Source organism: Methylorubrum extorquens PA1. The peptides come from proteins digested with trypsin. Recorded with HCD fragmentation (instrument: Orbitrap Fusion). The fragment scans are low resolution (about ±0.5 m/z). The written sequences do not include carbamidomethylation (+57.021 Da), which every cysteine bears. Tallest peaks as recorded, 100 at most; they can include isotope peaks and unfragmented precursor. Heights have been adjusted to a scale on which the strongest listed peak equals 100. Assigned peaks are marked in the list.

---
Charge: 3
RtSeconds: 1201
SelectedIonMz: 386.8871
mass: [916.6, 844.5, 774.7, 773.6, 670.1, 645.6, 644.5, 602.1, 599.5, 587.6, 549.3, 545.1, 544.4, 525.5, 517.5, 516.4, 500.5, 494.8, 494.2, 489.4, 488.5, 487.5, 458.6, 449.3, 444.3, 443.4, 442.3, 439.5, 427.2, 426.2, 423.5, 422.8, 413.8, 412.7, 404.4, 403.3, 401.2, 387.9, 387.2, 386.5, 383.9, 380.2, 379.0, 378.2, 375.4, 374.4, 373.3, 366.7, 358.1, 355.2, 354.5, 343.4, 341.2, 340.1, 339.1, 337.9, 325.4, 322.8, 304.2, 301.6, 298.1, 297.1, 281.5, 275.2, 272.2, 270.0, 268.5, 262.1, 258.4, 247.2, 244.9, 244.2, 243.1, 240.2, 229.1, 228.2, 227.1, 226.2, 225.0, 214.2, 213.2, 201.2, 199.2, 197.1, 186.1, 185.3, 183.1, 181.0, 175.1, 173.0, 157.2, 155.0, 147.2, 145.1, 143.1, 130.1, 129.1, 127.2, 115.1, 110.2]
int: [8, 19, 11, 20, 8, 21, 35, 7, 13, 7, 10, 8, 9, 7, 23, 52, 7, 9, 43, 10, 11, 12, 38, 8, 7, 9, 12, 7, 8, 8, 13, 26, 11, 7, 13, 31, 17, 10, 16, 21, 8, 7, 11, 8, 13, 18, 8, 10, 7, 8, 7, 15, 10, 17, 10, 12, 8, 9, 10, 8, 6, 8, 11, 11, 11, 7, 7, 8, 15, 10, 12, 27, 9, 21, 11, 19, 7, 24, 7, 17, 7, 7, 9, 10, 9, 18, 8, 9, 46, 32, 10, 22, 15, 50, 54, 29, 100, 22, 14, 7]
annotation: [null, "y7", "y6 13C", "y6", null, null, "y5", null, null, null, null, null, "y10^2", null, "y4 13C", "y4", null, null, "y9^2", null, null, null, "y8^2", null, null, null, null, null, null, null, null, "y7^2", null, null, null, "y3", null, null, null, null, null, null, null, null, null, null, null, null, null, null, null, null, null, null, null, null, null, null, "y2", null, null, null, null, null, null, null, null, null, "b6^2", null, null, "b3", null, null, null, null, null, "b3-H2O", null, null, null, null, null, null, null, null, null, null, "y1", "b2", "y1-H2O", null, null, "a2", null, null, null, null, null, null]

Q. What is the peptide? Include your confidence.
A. ATAAAEKIVER
Chance of being right: 99%